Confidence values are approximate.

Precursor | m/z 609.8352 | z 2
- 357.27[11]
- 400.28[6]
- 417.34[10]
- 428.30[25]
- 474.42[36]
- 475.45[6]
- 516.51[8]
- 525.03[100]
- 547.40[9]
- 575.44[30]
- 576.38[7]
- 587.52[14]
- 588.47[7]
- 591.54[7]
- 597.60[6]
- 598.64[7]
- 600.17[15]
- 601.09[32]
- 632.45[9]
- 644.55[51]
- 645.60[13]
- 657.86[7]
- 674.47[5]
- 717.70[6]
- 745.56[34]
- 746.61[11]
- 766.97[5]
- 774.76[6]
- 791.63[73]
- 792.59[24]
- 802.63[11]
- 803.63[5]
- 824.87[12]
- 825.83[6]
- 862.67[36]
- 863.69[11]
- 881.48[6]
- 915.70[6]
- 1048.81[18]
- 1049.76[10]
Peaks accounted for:
* 417.34 = y3 +LER
* 474.42 = y4 +G
* 587.52 = y5 +L
* 644.55 = y6 +G
* 791.63 = y7 +F
* 862.67 = y8 +A
* 1048.81 = y9 +W
* 525.03 = y9++
* 357.27 = b3 +VAW
* 428.30 = b4 +A
* 575.44 = b5 +F
* 632.45 = b6 +G
* 745.56 = b7 +L
* 802.63 = b8 +G
* 915.70 = b9 +L
* 547.40 = a5
* 601.09 = prec-H2O++
* 475.45 = y4 13C
* 576.38 = b5 13C
* 588.47 = y5 13C
* 645.60 = y6 13C
* 746.61 = b7 13C
* 792.59 = y7 13C
* 803.63 = b8 13C
* 863.69 = y8 13C
* 1049.76 = y9 13C
Leading candidate: VAWAFGLGLER (99%)
Molecular formula: C58H87N15O14; Intensity explained: 85%; Protein: phenylalanine--tRNA ligase (SELMODRAFT_165422, D8QUH7); Neutral mass: 1217.656 Da; Order not shown by the fragments: V1-A2, E10-R11

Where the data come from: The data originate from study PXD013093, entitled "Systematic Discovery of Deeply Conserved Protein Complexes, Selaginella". Origin (species): Selaginella moellendorffii. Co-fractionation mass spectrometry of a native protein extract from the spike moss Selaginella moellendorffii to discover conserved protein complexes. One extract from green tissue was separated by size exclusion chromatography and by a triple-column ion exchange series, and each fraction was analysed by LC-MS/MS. Sample details: run type: fraction series; material: green tissue; extract: native protein extract, size exclusion chromatography; fraction: SEC fraction 23. Proteolysis: trypsin. MS instrument: Orbitrap Fusion Lumos. Fragment masses are of low resolution, good to about 0.5 m/z.